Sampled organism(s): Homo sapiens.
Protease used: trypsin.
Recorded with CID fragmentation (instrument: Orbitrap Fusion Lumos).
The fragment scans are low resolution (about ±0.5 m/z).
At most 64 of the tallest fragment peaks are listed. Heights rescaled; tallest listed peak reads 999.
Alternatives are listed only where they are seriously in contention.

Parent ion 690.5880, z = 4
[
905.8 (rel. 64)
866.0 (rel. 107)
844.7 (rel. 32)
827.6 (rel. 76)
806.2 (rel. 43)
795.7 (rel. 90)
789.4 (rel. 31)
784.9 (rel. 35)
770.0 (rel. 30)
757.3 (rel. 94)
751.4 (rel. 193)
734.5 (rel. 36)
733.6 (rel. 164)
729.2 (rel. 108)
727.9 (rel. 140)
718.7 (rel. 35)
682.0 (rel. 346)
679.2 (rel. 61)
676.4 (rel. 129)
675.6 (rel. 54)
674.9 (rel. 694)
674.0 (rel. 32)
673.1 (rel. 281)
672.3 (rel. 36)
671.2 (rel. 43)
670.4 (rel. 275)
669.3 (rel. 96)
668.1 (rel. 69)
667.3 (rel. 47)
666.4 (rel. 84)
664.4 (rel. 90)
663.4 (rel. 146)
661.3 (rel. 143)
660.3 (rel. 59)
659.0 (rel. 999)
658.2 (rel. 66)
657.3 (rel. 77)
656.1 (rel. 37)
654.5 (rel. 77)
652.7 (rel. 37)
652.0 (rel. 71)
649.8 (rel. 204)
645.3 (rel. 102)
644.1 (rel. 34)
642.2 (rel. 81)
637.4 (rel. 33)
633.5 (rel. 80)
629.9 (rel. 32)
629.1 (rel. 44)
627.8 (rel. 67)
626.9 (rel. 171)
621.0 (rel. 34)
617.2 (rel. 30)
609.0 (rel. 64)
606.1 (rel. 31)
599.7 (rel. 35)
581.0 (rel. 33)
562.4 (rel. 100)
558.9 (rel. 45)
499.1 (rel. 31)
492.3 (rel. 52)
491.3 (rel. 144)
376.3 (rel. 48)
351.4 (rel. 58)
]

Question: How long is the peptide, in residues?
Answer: Residue count: 21.

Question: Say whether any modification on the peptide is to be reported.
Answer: Yes. Present: a TMT 6/10/11-plex tag on the N-terminus and a TMT 6/10/11-plex tag on K21.

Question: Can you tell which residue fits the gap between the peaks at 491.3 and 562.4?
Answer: Between the peaks lies a gap of 71.1, matching alanine (A), for which the residue mass is 71.0.

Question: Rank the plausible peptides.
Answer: (tmt)-READPDDHYQPGEGTQATADK(tmt) - 99%

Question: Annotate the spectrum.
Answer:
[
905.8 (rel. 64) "unassigned"
866.0 (rel. 107) "unassigned"
844.7 (rel. 32) "unassigned"
827.6 (rel. 76) "unassigned"
806.2 (rel. 43) "unassigned"
795.7 (rel. 90) "b20+++"
789.4 (rel. 31) "unassigned"
784.9 (rel. 35) "unassigned"
770.0 (rel. 30) "unassigned"
757.3 (rel. 94) "b19+++"
751.4 (rel. 193) "unassigned"
734.5 (rel. 36) "unassigned"
733.6 (rel. 164) "b18+++"
729.2 (rel. 108) "b10++"
727.9 (rel. 140) "unassigned"
718.7 (rel. 35) "unassigned"
682.0 (rel. 346) "unassigned"
679.2 (rel. 61) "unassigned"
676.4 (rel. 129) "b16+++"
675.6 (rel. 54) "unassigned"
674.9 (rel. 694) "unassigned"
674.0 (rel. 32) "unassigned"
673.1 (rel. 281) "unassigned"
672.3 (rel. 36) "unassigned"
671.2 (rel. 43) "unassigned"
670.4 (rel. 275) "unassigned"
669.3 (rel. 96) "unassigned"
668.1 (rel. 69) "unassigned"
667.3 (rel. 47) "unassigned"
666.4 (rel. 84) "unassigned"
664.4 (rel. 90) "unassigned"
663.4 (rel. 146) "y4"
661.3 (rel. 143) "unassigned"
660.3 (rel. 59) "unassigned"
659.0 (rel. 999) "unassigned"
658.2 (rel. 66) "unassigned"
657.3 (rel. 77) "unassigned"
656.1 (rel. 37) "unassigned"
654.5 (rel. 77) "unassigned"
652.7 (rel. 37) "unassigned"
652.0 (rel. 71) "unassigned"
649.8 (rel. 204) "unassigned"
645.3 (rel. 102) "unassigned"
644.1 (rel. 34) "unassigned"
642.2 (rel. 81) "unassigned"
637.4 (rel. 33) "unassigned"
633.5 (rel. 80) "unassigned"
629.9 (rel. 32) "unassigned"
629.1 (rel. 44) "unassigned"
627.8 (rel. 67) "unassigned"
626.9 (rel. 171) "unassigned"
621.0 (rel. 34) "unassigned"
617.2 (rel. 30) "unassigned"
609.0 (rel. 64) "unassigned"
606.1 (rel. 31) "unassigned"
599.7 (rel. 35) "unassigned"
581.0 (rel. 33) "unassigned"
562.4 (rel. 100) "y3"
558.9 (rel. 45) "unassigned"
499.1 (rel. 31) "unassigned"
492.3 (rel. 52) "y2 13C"
491.3 (rel. 144) "y2"
376.3 (rel. 48) "y1"
351.4 (rel. 58) "unassigned"
]

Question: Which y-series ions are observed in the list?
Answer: y1, y2, y3 and y4.

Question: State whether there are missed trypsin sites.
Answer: The enzyme failed to cut after R1, giving a count of 1.

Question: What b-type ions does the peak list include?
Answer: b10, b16, b18, b19 and b20.

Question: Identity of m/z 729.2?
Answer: Identity of m/z 729.2: b10++ - the first 10 residues (READPDDHYQ), charge 2+.